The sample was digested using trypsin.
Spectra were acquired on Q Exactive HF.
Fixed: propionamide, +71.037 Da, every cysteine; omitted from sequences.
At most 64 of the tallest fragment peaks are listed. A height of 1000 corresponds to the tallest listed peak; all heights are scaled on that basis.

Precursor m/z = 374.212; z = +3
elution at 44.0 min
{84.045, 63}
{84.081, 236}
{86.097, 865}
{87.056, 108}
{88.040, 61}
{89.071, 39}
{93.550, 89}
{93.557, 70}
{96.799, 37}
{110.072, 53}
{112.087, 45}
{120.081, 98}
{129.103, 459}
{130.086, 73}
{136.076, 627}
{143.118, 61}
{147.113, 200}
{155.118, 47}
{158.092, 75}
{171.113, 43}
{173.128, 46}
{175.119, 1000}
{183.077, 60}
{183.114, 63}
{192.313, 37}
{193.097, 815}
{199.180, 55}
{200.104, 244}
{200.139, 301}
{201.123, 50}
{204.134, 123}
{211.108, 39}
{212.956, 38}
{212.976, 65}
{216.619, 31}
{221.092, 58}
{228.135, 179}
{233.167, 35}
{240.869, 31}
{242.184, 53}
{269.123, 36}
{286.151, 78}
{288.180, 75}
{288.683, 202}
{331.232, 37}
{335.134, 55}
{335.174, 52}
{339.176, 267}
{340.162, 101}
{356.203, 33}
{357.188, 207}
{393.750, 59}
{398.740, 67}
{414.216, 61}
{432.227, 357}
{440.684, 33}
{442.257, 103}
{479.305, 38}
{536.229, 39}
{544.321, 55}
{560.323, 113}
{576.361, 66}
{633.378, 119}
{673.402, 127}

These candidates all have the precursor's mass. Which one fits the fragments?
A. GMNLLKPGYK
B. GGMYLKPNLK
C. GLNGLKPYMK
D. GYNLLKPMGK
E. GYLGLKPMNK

GYNLLKPMGK, labeled D. Match counts for b and y ions: 1 for A, 1 for B, 2 for C, 10 for D and 2 for E.

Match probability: 99%
Fragment ions:
* 147.11 = y1 +K
* 204.13 = y2 +G
* 335.17 = y3 +M
* 432.23 = y4 +P
* 216.62 = y4^2+
* 560.32 = y5 +K
* 673.40 = y6 +L
* 393.75 = y7^2+ +L
* 221.09 = b2 +GY
* 335.13 = b3 +N
* 129.10 = y1-H2O
* 130.09 = y1-NH3
* 414.22 = y4-H2O
* 442.26 = y8-NH3^2+
* 193.10 = a2
* 200.14 = int. NL-CO
* 228.14 = int. NL
* 242.18 = int. LK
* 84.08 = imm(K-NH3)
* 86.10 = imm(L/I)
* 87.06 = imm(N)
* 136.08 = imm(Y)